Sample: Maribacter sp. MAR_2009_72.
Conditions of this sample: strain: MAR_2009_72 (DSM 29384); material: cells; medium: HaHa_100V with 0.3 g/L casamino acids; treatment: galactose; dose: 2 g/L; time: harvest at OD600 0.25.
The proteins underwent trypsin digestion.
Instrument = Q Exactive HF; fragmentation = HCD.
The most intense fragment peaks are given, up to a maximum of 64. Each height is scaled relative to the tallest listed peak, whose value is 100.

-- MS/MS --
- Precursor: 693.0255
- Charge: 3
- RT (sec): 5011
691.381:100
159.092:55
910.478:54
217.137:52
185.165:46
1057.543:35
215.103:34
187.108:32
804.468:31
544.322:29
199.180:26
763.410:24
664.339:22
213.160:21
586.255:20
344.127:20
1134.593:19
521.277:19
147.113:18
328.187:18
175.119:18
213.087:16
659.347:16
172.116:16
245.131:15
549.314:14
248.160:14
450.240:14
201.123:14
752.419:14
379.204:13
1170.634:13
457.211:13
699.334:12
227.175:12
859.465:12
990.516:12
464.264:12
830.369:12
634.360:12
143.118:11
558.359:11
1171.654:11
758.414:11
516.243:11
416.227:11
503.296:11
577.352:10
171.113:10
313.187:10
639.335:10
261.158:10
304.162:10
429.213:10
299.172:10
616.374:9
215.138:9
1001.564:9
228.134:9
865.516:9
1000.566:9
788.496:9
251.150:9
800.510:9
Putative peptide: MLPDMIEIGSWIGLAAMTK (prob. 0.99)
Monoisotopic mass: 2076.0458 Da; Matched intensity: 38%; Backbone bonds with an ion: 12 of 18; Measured neutral mass: 2076.055 Da; Order not fixed by the main ion series: M1-L2, P3-D4, M5-E7, G9-W11
Explained peaks:
691.38,y7
159.09,immonium W
217.14,a2
804.47,y8
586.26,int(PDMIE)
344.13,int(PDM)
1134.59,y11
521.28,y5
147.11,y1
245.13,b2
248.16,y2
450.24,y4
379.20,y3
457.21,b4
699.33,int(PDMIEI)
830.37,b7
634.36,y6
313.19,int(GLAA)
Further peaks fit a co-eluting peptide: DVLFFVDNIFR/2 at m/z 692.87, with y1 175.12, b2 215.10, b3 328.19, y4 549.31, y5 664.34, y6 763.41, y7 910.48, y8 1057.54, y9 1170.63